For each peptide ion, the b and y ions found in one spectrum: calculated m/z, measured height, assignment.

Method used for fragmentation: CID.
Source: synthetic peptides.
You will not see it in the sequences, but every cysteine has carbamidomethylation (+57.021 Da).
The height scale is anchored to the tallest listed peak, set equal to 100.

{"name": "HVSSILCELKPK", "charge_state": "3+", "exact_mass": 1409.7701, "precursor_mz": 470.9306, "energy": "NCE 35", "data": [[1039.524, 11, "b9"], [926.440, 10, "b8"], [887.502, 7, "y7"], [797.397, 6, "b7"], [774.418, 70, "y6"], [637.367, 100, "b6"], [632.840, 8, "b11++"], [614.387, 57, "y5"], [587.829, 86, "y10++"], [584.313, 2, "b10++"], [544.313, 3, "y9++"], [524.283, 75, "b5"], [520.266, 2, "b9++"], [500.797, 1, "y8++"], [485.345, 32, "y4"], [463.724, 4, "b8++"], [444.255, 49, "y7++"], [411.199, 13, "b4"], [399.202, 11, "b7++"], [387.713, 56, "y6++"], [372.261, 19, "y3"], [324.167, 7, "b3"], [319.187, 15, "b6++"], [307.697, 3, "y5++"], [262.645, 2, "b5++"], [244.166, 25, "y2"], [243.176, 12, "y4++"], [237.135, 23, "b2"], [147.113, 4, "y1"]]}

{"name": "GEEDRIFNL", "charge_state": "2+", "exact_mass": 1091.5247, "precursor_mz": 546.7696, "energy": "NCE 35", "data": [[961.437, 14, "b8"], [906.468, 18, "y7"], [847.394, 86, "b7"], [777.425, 8, "y6"], [700.326, 42, "b6"], [662.398, 4, "y5"], [587.242, 16, "b5"], [518.259, 16, "y8++"], [506.297, 9, "y4"], [481.222, 100, "b8++"], [453.738, 7, "y7++"], [431.141, 5, "b4"], [424.201, 8, "b7++"], [393.213, 30, "y3"], [316.114, 3, "b3"], [246.145, 35, "y2"], [187.071, 8, "b2"]]}

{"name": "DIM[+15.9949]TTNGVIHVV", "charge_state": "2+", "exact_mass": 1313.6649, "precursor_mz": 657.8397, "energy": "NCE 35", "data": [[1197.593, 2, "b11"], [1098.525, 5, "b10"], [1086.561, 5, "y10"], [961.466, 12, "b9"], [939.526, 29, "y9"], [848.382, 12, "b8"], [838.478, 12, "y8"], [749.313, 5, "b7"], [737.430, 17, "y7"], [692.292, 2, "b6"], [623.388, 17, "y6"], [600.326, 33, "y11++"], [599.300, 100, "b11++"], [578.249, 17, "b5"], [566.366, 7, "y5"], [549.766, 17, "b10++"], [543.784, 40, "y10++"], [477.201, 5, "b4"], [470.267, 5, "y9++"], [467.298, 17, "y4"], [376.154, 10, "b3"], [369.219, 5, "y7++"], [354.214, 14, "y3"], [312.197, 2, "y6++"], [229.118, 7, "b2"], [217.155, 2, "y2"]]}

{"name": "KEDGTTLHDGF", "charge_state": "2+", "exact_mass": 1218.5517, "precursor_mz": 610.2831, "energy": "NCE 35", "data": [[1091.464, 31, "y10"], [997.458, 5, "b9"], [962.421, 25, "y9"], [882.432, 28, "b8"], [847.394, 32, "y8"], [790.373, 4, "y7"], [745.373, 36, "b7"], [689.325, 11, "y6"], [632.289, 6, "b6"], [588.278, 22, "y5"], [546.236, 8, "y10++"], [531.241, 21, "b5"], [527.744, 47, "b10++"], [499.233, 100, "b9++"], [481.714, 5, "y9++"], [475.194, 45, "y4"], [441.719, 21, "b8++"], [430.193, 6, "b4"], [424.201, 2, "y8++"], [395.690, 3, "y7++"], [373.172, 17, "b3"], [345.166, 2, "y6++"], [338.135, 6, "y3"], [266.124, 1, "b5++"], [258.145, 3, "b2"], [223.108, 3, "y2"]]}

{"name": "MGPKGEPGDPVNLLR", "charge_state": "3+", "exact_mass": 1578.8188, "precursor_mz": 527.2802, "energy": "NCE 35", "data": [[869.382, 35, "b9"], [826.478, 1, "y7"], [754.355, 4, "b8"], [724.896, 4, "y14++"], [711.451, 30, "y6"], [703.361, 3, "b14++"], [696.386, 2, "y13++"], [646.819, 4, "b13++"], [614.398, 6, "y5"], [600.281, 7, "b6"], [590.277, 4, "b12++"], [515.330, 21, "y4"], [490.780, 4, "y9++"], [483.721, 6, "b10++"], [442.253, 1, "y8++"], [435.195, 37, "b9++"], [414.217, 8, "b4"], [401.287, 2, "y3"], [377.681, 1, "b8++"], [356.229, 100, "y6++"], [288.203, 2, "y2"]]}

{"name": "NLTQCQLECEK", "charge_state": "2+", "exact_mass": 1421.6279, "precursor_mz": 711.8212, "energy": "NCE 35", "data": [[1276.530, 2, "b10"], [1195.508, 16, "y9"], [1147.487, 2, "b9"], [1094.460, 18, "y8"], [987.456, 11, "b8"], [966.402, 27, "y7"], [858.414, 13, "b7"], [806.371, 11, "y6"], [745.330, 11, "b6"], [678.313, 29, "y5"], [654.800, 4, "y10++"], [617.271, 16, "b5"], [598.258, 100, "y9++"], [565.229, 44, "y4"], [547.734, 9, "y8++"], [483.705, 11, "y7++"], [457.241, 7, "b4"], [436.186, 47, "y3"], [403.689, 9, "y6++"], [339.660, 2, "y5++"], [329.182, 11, "b3"], [276.155, 9, "y2"], [228.134, 18, "b2"]]}

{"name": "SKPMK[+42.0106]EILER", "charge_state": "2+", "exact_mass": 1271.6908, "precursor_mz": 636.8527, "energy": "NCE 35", "data": [[1098.586, 3, "b9"], [1057.571, 56, "y8"], [969.544, 2, "b8"], [960.518, 2, "y7"], [856.460, 1, "b7"], [829.478, 5, "y6"], [743.376, 1, "b6"], [659.372, 4, "y5"], [614.333, 5, "b5"], [593.337, 2, "y9++"], [529.289, 100, "y8++"], [417.246, 3, "y3"], [304.162, 1, "y2"], [216.134, 5, "b2"]]}

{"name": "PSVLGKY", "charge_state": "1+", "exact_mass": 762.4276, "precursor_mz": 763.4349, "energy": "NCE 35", "data": [[666.382, 4, "y6"], [582.361, 100, "b6"], [579.350, 9, "y5"], [480.282, 16, "y4"], [454.266, 12, "b5"], [397.245, 30, "b4"], [367.198, 16, "y3"], [310.176, 6, "y2"], [284.160, 19, "b3"]]}

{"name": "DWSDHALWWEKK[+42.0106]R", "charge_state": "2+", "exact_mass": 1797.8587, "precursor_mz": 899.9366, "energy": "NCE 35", "data": [[1624.754, 2, "b12"], [1497.760, 3, "y11"], [1454.649, 2, "b11"], [1410.728, 3, "y10"], [1326.554, 9, "b10"], [1295.701, 7, "y9"], [1197.511, 11, "b9"], [1158.642, 26, "y8"], [1087.605, 43, "y7"], [1011.432, 16, "b8"], [974.521, 51, "y6"], [842.423, 100, "y12++"], [825.353, 24, "b7"], [812.881, 2, "b12++"], [788.441, 37, "y5"], [749.383, 16, "y11++"], [712.269, 26, "b6"], [705.867, 7, "y10++"], [648.354, 76, "y9++"], [641.231, 9, "b5"], [602.362, 13, "y4"], [579.825, 4, "y8++"], [544.306, 2, "y7++"], [504.173, 1, "b4"], [473.319, 13, "y3"], [356.638, 1, "b6++"], [345.224, 3, "y2"], [302.114, 1, "b2"]]}